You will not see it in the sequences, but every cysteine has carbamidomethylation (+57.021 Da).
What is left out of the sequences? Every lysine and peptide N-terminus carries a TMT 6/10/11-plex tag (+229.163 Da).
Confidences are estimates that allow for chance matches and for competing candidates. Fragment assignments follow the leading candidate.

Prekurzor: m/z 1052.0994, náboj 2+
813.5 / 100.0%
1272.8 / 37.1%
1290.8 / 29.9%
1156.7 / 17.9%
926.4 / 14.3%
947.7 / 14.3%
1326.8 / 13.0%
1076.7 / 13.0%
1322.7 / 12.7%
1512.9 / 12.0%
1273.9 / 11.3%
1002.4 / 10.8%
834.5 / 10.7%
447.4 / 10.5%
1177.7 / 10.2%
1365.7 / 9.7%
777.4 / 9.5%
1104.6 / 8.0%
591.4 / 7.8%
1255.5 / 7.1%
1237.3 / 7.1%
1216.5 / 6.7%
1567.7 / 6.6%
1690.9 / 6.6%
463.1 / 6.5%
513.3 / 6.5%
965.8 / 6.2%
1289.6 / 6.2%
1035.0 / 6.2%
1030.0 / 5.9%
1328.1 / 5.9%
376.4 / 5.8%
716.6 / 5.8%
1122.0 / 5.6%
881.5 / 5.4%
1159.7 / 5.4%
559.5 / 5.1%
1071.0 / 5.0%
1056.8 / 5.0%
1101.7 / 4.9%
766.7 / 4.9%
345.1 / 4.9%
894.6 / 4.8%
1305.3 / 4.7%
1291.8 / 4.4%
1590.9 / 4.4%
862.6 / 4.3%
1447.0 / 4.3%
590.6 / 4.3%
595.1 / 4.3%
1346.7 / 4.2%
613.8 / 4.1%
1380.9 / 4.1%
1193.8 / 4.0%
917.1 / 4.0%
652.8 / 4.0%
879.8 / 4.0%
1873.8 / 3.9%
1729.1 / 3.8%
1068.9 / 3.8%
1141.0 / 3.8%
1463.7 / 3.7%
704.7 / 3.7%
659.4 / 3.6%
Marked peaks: 376.4 = y_1, 447.4 = y_2, 659.4 = y_4, 716.6 = y_5, 813.5 = y_6, 926.4 = y_7, 1156.7 = y_9, 1326.8 = y_11, 1512.9 = y_12, 591.4 = b_3, 777.4 = b_4, 834.5 = b_5, 947.7 = b_6, 1076.7 = b_7, 1177.7 = b_8, 1290.8 = b_9, 1159.7 = b_8-H2O, 1272.8 = b_9-H2O, 1273.9 = b_9-H2O isotope, 1291.8 = b_9 isotope
Peptide: FTLWGLETIPGPDAK [confident, 99%]
Elemental formula: C94[13C]8H157N19[15N]2O26
Calculated monoisotopic mass: 2102.1818 Da
Matched intensity: 58%
Protein match: Ribonuclease H2 subunit C (RNASEH2C, Q8TDP1)
Position in protein: 129-143
Observed mass: 2102.184 Da
Order not shown by the fragments: F1-L3, P12-D13

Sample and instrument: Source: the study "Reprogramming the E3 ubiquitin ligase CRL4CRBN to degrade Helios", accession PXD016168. The sample analysed here came from Homo sapiens. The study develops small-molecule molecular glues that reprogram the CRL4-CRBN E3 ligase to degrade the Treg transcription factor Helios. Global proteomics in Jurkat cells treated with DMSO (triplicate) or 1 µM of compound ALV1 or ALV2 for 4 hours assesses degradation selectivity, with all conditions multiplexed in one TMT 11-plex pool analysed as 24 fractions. Sample details: run type: fraction series; strain: Jurkat; material: cells; health: T-cell acute lymphoblastic leukemia cell line; time: 4 hours; tmt channels: vehicle (DMSO) x3, ALV1 1 µM, ALV2 1 µM; fraction: 24. Cleaved with trypsin. Note that the data were acquired on Orbitrap Fusion Lumos with CID fragmentation. Fragment m/z values are accurate only to about 0.5.